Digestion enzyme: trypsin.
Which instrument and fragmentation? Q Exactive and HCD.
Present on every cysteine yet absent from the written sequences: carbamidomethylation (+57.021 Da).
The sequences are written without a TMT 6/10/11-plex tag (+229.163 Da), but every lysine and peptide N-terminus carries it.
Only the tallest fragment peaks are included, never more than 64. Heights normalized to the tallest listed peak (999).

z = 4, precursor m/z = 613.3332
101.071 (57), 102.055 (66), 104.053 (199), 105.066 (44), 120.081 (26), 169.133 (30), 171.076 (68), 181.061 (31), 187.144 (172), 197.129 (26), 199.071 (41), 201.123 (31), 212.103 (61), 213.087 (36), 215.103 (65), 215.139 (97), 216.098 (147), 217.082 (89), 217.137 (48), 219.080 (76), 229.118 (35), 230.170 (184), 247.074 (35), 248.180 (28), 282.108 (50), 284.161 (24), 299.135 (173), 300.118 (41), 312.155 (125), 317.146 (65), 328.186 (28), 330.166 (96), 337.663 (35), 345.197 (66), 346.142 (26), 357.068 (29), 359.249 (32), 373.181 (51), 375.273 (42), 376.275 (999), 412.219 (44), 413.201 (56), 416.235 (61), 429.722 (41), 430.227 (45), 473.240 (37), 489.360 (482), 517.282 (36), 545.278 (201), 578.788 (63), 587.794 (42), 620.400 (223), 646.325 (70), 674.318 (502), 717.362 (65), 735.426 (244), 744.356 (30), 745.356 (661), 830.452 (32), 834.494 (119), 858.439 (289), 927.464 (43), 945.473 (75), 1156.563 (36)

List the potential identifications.
1. DAEEAISQTIDTIVDMIK (confidence 99%)

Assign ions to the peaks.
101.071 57 immonium Q
102.055 66 immonium E
104.053 199 immonium M
105.066 44 ?
120.081 26 ?
169.133 30 ?
171.076 68 ?
181.061 31 ?
187.144 172 TI-CO internal
197.129 26 TI-H2O internal
199.071 41 DT-H2O internal
201.123 31 IS internal
212.103 61 ?
213.087 36 ?
215.103 65 VD internal
215.139 97 TI internal
216.098 147 SQ internal
217.082 89 DT internal
217.137 48 ?
219.080 76 DM-CO internal
229.118 35 ID internal
230.170 184 whole tag
247.074 35 DM internal
248.180 28 ?
282.108 50 ?
284.161 24 ?
299.135 173 SQT-H2O internal
300.118 41 ?
312.155 125 TID-H2O internal
317.146 65 SQT internal
328.186 28 IVD internal
330.166 96 TID internal
337.663 35 ?
345.197 66 b(1)
346.142 26 VDM internal
357.068 29 ?
359.249 32 y(1)-NH3
373.181 51 ?
375.273 42 ?
376.275 999 y(1)
412.219 44 ?
413.201 56 ?
416.235 61 b(2)
429.722 41 ?
430.227 45 ISQT internal
473.240 37 ?
489.360 482 y(2)
517.282 36 a(3)
545.278 201 b(3)
578.788 63 ?
587.794 42 ?
620.400 223 y(3)
646.325 70 a(4)
674.318 502 b(4)
717.362 65 a(5)
735.426 244 y(4)
744.356 30 ?
745.356 661 b(5)
830.452 32 ?
834.494 119 y(5)
858.439 289 b(6)
927.464 43 b(7)-H2O
945.473 75 b(7)
1156.563 36 b(9)-H2O

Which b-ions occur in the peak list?
b1, b2, b3, b4, b5, b6 and b7.

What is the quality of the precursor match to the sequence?
Referenced to the computed m/z of 613.3330, the error is +0.4 ppm.